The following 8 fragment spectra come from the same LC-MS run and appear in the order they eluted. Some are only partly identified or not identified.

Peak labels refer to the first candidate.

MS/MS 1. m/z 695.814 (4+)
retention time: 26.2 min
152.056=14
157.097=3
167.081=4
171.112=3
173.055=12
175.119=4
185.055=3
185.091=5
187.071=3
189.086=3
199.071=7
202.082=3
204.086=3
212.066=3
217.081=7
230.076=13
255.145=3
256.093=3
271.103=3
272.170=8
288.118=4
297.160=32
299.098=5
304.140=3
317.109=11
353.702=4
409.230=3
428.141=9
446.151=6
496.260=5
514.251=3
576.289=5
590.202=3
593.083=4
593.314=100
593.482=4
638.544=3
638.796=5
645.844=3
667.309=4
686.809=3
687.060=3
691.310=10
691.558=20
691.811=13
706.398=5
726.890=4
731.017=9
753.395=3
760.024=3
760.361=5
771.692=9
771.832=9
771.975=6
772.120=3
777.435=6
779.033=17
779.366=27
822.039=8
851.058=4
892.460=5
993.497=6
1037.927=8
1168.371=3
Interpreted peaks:
m/z 175.119: y1+ +R
m/z 272.170: y2+ +P
m/z 409.230: y3+ +H
m/z 496.260: y4+ +S
m/z 593.314: y5+ +P
m/z 297.160: y5++
m/z 706.398: y6+ +I
m/z 353.702: y6++
m/z 777.435: y7+ +A
m/z 892.460: y8+ +D
m/z 993.497: y9+ +T
m/z 645.844: y12++ +PSL
m/z 731.017: y21+++
m/z 760.024: y22+++ +S
m/z 779.033: y23+++ +G
m/z 822.039: y24+++ +E
m/z 851.058: y25+++ +S
m/z 638.544: y25++++
m/z 173.055: b2+ +DG
m/z 230.076: b3+ +G
m/z 317.109: b4+ +S
m/z 446.151: b5+ +E
m/z 590.202: b7+ +GS
m/z 1037.927: b22++
m/z 255.145: y2-NH3+
m/z 576.289: y5-NH3+
m/z 212.066: b3-H2O+
m/z 299.098: b4-H2O+
m/z 428.141: b5-H2O+
m/z 202.082: a3+
m/z 691.310: p-H2O++++
m/z 691.558: p-NH3++++
m/z 157.097: internal PS-CO
m/z 167.081: internal PS-H2O
m/z 185.091: internal PS
m/z 187.071: internal EG
m/z 189.086: internal SE-CO
m/z 199.071: internal SE-H2O
m/z 217.081: internal SE
m/z 288.118: internal TDA
m/z 514.251: internal PSLTD
m/z 638.796: y25++++ isotope
m/z 691.811: p-NH3++++ isotope
m/z 760.361: y22+++ isotope
m/z 779.366: y23+++ isotope
Sequence: DGGSEGSGGNNDGEKEPSLTDAIPSHPR
Confidence: 99%
Other candidates: -
Calculated mass: 2779.2281 Da

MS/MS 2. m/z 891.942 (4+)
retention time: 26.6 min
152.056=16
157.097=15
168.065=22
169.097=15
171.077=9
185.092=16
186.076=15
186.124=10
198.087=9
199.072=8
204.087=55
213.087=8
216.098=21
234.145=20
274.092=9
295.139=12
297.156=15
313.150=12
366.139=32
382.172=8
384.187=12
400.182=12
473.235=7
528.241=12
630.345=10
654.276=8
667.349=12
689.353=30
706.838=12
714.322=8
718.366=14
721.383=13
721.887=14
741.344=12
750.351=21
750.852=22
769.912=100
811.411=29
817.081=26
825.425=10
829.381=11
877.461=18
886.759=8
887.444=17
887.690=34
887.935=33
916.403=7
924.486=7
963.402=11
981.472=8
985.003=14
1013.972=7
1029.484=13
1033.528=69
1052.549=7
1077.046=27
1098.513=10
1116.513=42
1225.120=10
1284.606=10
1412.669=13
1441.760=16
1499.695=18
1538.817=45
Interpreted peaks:
m/z 234.145: y2+ +SK
m/z 630.345: y6+
m/z 1441.760: y14+
m/z 721.383: y14++
m/z 1538.817: y15+ +P
m/z 769.912: y15++
m/z 877.461: y17++ +SQ
m/z 985.003: y19++ +SQ
m/z 1033.528: y20++ +P
m/z 689.353: y20+++
m/z 1077.046: y21++ +S
m/z 718.366: y21+++
m/z 1225.120: y24++ +PAQ
m/z 817.081: y24+++
m/z 473.235: b4+
m/z 916.403: b9+
m/z 1029.484: b10+ +L
m/z 1116.513: b11+ +S
m/z 1284.606: b13+ +PA
m/z 1412.669: b14+ +Q
m/z 706.838: b14++
m/z 1499.695: b15+ +S
m/z 750.351: b15++
m/z 1013.972: b20++
m/z 825.425: y16-NH3++
m/z 1098.513: b11-H2O+
m/z 741.344: b15-H2O++
m/z 887.444: p-H2O++++
m/z 887.690: p-NH3++++
m/z 157.097: internal SP-CO
m/z 169.097: internal PA
m/z 185.092: internal SP
m/z 198.087: internal QS-H2O
m/z 213.087: internal PD
m/z 216.098: internal QS
m/z 295.139: internal QSP-H2O
m/z 297.156: internal PAQ
m/z 313.150: internal QSP
m/z 384.187: internal SPAQ
m/z 400.182: internal QSPS
m/z 528.241: internal PSQSQ
m/z 721.887: y14++ isotope
m/z 750.852: b15++ isotope
m/z 887.935: p-NH3++++ isotope
Sequence: TKDQPDGSSLSPAQSPSQSQPPAASSLREPGLESK
Confidence: 90%
Other candidates: -
Calculated mass: 3563.7340 Da

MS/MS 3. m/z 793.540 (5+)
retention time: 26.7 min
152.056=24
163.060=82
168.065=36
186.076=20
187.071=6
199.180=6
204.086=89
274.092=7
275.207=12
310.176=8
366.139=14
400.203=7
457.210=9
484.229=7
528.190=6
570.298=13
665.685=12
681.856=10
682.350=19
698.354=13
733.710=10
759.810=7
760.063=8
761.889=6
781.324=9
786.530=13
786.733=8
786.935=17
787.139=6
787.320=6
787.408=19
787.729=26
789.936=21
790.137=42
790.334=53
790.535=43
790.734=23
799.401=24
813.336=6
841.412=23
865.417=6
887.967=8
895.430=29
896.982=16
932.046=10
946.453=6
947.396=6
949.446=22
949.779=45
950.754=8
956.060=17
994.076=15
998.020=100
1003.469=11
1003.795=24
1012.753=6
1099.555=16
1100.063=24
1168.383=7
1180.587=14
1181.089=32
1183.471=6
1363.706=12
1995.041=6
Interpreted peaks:
m/z 310.176: y2+ +YK
m/z 457.210: y3+ +M[+15.9949]
m/z 570.298: y4+ +L
m/z 698.354: y5+ +Q
m/z 799.401: y6+ +T
m/z 400.203: y6++
m/z 932.046: b24+++
m/z 1012.753: b27+++ +ANG
m/z 484.229: y8-H2O++
m/z 789.936: p-H2O^5
m/z 790.137: p-NH3^5
m/z 790.334: p-NH3^5 isotope
m/z 790.535: p-NH3^5 2nd isotope
m/z 790.734: p-NH3^5 3rd isotope
Sequence: GSSSC[+57.0215]NVRPAC[+57.0215]TDKDYFYTHTAC[+57.0215]DANGETQLM[+15.9949]YK
Confidence: 60%
Other candidates: -

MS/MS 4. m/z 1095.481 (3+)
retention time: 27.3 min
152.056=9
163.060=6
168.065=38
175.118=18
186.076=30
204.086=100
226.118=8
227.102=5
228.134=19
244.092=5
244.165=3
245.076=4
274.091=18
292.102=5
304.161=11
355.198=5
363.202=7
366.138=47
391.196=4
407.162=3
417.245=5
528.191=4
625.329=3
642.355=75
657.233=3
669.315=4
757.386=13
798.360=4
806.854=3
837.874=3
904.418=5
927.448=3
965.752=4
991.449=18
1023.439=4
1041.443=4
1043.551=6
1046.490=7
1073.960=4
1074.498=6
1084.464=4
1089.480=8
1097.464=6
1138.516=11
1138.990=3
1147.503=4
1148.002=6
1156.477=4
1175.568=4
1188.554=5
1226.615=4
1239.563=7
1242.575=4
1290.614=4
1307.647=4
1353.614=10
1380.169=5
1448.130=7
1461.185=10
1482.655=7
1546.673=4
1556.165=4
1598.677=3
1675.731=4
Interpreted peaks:
m/z 175.118: y1+ +R
m/z 304.161: y2+ +E
m/z 417.245: y3+ +L
m/z 642.355: y5+ +PQ
m/z 757.386: y6+ +D
m/z 904.418: y7+ +M[+15.9949]
m/z 991.449: y8+ +S
m/z 1138.516: y9+ +F
m/z 1239.563: y10+ +T
m/z 1353.614: y11+ +N
m/z 1482.655: y12+ +E
m/z 228.134: b3+ +AGV
m/z 391.196: b4+ +Y
m/z 1188.554: b11+
m/z 1546.673: b14+ +NED
m/z 837.874: b16++ +GA
m/z 1023.439: b19++ +QEN
m/z 1073.960: b20++ +T
m/z 1147.503: b21++ +F
m/z 625.329: y5-NH3+
m/z 927.448: y8-CH4SO+
m/z 1175.568: y10-CH4SO+
m/z 1598.677: y28-NH3++
m/z 1138.990: b21-NH3++
m/z 363.202: a4+
m/z 1089.480: p-H2O+++
m/z 244.092: internal DGA
m/z 355.198: internal PEK
m/z 669.315: internal PEKDQA
m/z 1148.002: b21++ isotope
Sequence: AGVYPEKDQAENEDGAQENTFSM[+15.9949]DPQLER
Confidence: 99%
Other candidates: -
Calculated mass: 3283.4211 Da

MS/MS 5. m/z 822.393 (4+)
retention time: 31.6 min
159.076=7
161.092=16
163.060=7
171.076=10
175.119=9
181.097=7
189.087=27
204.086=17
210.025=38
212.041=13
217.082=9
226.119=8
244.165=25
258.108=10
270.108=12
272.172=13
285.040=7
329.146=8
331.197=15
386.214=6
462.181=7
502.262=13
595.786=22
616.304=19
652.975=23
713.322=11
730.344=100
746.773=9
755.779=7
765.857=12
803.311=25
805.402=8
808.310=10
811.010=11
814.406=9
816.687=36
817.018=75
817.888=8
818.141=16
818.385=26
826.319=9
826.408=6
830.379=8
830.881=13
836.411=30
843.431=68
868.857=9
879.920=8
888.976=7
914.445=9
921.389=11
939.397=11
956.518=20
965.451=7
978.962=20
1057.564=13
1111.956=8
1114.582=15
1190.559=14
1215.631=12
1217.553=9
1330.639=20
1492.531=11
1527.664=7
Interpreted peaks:
m/z 175.119: y1+ +R
m/z 836.411: y7+
m/z 965.451: y8+ +E
m/z 1190.559: y10+ +PQ
m/z 595.786: y10++
m/z 730.344: y13++ +PGD
m/z 765.857: y14++ +A
m/z 830.379: y15++ +E
m/z 879.920: y16++ +V
m/z 978.962: y18++ +PT
m/z 652.975: y18+++
m/z 217.082: b2+ +SE
m/z 1217.553: b11+
m/z 1330.639: b12+ +L
m/z 814.406: b15++ +PTV
m/z 914.445: b17++ +EA
m/z 805.402: b15-H2O++
m/z 189.087: a2+
m/z 817.888: p-H2O++++
m/z 818.141: p-NH3++++
m/z 226.119: internal APG
m/z 270.108: internal PGD
m/z 818.385: p-NH3++++ isotope
m/z 830.881: y15++ isotope
Sequence: SEEEGSLKLEDLPTVEAPGDPQEPQNNAHR
Confidence: 90%
Other candidates: -
Calculated mass: 3285.5386 Da

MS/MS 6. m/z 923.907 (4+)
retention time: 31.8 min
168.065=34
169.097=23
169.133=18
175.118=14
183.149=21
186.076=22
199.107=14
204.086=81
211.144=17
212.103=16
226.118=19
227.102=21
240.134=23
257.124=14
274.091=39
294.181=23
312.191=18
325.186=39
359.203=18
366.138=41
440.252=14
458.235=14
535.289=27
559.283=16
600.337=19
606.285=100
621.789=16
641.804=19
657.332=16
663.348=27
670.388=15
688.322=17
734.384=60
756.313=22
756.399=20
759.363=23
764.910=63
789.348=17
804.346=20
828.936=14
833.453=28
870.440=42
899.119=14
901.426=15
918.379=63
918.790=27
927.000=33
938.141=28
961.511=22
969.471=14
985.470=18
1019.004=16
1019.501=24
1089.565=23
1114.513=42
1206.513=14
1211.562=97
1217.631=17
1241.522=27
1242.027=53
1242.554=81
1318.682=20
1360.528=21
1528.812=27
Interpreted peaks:
m/z 175.118: y1+ +R
m/z 359.203: y3+ +SP
m/z 870.440: y8+
m/z 985.470: y9+ +D
m/z 1114.513: y10+ +E
m/z 1211.562: y11+ +P
m/z 606.285: y11++
m/z 641.804: y12++ +A
m/z 1360.528: b12+
m/z 1241.522: b24++
m/z 240.134: internal PAA
m/z 1242.027: b24++ isotope
Sequence: EHPSSSMPFAEC[+57.0215]PPEGC[+57.0215]LASPAAAPEDGPQTQSPR
Confidence: 90%
Other candidates: -
Calculated mass: 3691.5977 Da

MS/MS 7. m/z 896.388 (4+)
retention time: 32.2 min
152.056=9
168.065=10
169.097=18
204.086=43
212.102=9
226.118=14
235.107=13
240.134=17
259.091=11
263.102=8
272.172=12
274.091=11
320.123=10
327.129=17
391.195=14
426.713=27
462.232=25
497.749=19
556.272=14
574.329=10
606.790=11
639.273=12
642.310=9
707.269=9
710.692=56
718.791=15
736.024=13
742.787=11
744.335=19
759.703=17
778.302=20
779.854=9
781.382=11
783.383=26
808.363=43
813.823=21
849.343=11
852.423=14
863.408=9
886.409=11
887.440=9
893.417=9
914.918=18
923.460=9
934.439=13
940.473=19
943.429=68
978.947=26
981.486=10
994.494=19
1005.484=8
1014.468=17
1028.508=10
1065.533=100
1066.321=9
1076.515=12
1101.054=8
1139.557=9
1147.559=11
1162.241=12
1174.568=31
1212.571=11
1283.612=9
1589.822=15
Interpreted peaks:
m/z 272.172: y2+ +PR
m/z 574.329: y5+ +SSK
m/z 1028.508: y11+
m/z 744.335: y17++
m/z 779.854: y18++ +A
m/z 808.363: y19++ +G
m/z 886.409: y21++ +GV
m/z 914.918: y22++ +G
m/z 943.429: y23++ +G
m/z 978.947: y24++ +A
m/z 1014.468: y25++ +A
m/z 263.102: b2+ +DF
m/z 320.123: b3+ +G
m/z 639.273: b6+ +YGV
m/z 235.107: a2+
m/z 212.102: internal GPG
Sequence: DFGYGVEEEEEEAAAAGGGVGAGAGGGC[+57.0215]GPGGADSSKPR
Confidence: 90%
Other candidates: -
Calculated mass: 3581.5237 Da

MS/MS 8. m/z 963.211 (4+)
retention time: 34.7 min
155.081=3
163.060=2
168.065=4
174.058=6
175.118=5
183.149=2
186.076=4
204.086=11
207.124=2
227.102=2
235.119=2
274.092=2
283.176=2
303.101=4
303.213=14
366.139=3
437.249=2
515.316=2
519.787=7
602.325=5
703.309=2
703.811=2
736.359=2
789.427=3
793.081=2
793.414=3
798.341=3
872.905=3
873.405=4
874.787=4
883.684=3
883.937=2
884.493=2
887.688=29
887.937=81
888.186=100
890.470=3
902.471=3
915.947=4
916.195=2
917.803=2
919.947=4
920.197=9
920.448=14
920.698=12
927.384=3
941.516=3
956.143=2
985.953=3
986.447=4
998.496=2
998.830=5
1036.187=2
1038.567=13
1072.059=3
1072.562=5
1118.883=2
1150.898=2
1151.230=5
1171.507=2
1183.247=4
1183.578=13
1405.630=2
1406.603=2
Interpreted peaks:
m/z 175.118: y1+ +R
m/z 303.213: y2+ +K
m/z 602.325: y5+ +PSD
m/z 884.493: y8+ +PGK
m/z 941.516: y9+ +G
m/z 1038.567: y10+ +P
m/z 519.787: y10++
m/z 789.427: y16++
m/z 902.471: y18++ +PE
m/z 1072.059: y21++ +PLE
m/z 793.081: y23+++ +PH
m/z 998.496: y28+++
m/z 1036.187: y29+++ +I
m/z 1150.898: y32+++ +PSC[+57.0215]
m/z 1183.247: y33+++ +P
m/z 887.688: y33++++
m/z 919.947: y34++++ +E
m/z 174.058: b1+ +[+42.0106]-M
m/z 303.101: b2+ +E
m/z 793.414: y23+++ isotope
m/z 887.937: y33++++ isotope
m/z 888.186: y33++++ 2nd isotope
m/z 920.197: y34++++ isotope
m/z 920.448: y34++++ 2nd isotope
m/z 920.698: y34++++ 3rd isotope
m/z 998.830: y28+++ isotope
m/z 1072.562: y21++ isotope
m/z 1151.230: y32+++ isotope
m/z 1183.578: y33+++ isotope
Sequence: [+42.0106]-MEPPSC[+57.0215]IQDEPFPHPLEPEPGVSAQPGPGKPSDKR
Confidence: 90%
Other candidates: -
Calculated mass: 3848.8138 Da

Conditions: Digestion: trypsin. The technique used to fragment the peptides was HCD.